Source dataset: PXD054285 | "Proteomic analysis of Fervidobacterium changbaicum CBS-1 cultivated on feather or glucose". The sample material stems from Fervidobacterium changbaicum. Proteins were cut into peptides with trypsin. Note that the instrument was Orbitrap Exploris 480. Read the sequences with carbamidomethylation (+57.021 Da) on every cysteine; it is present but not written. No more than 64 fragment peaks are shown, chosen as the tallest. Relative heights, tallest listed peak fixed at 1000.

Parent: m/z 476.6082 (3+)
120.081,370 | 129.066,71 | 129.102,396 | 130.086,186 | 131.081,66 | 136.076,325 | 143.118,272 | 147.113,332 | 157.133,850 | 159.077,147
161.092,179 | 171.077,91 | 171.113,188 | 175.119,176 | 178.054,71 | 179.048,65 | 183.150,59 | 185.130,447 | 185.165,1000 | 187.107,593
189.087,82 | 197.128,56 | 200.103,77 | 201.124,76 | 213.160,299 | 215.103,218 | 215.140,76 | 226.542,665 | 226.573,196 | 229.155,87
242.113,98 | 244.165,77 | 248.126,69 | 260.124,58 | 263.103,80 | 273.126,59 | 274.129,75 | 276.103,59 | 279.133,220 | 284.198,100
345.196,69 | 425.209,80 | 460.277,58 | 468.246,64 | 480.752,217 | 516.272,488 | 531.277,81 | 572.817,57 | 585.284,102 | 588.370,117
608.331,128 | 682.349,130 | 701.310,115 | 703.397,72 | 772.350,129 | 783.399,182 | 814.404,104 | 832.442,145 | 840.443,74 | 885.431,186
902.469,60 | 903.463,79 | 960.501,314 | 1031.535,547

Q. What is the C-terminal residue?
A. The residue is lysine (K).

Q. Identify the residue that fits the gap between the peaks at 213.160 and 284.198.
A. The two peaks differ by 71.038; this matches alanine (A), residue mass 71.037.

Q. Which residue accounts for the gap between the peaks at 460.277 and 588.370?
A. With a residue mass of 128.095, lysine (K) matches the gap of 128.093.

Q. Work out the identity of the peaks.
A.
147.113,y(1)+
460.277,y(4)+
588.370,y(5)+
703.397,y(6)+
832.442,y(7)+
960.501,y(9)+
480.752,y(9)++
1031.535,y(10)+
516.272,y(10)++
572.817,y(11)++
608.331,y(12)++
213.160,b(2)+
284.198,b(3)+
840.443,b(9)+
129.102,y(1)-H2O+
130.086,y(1)-NH3+
185.165,a(2)+
200.103,AGA internal

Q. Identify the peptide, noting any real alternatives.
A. {"VIAIAGAEDKEAIK": 0.99}

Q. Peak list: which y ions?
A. y1, y4, y5, y6, y7, y9, y10, y11 and y12.

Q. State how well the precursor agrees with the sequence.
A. Calculated m/z 476.6083 implies an error of -0.3 ppm.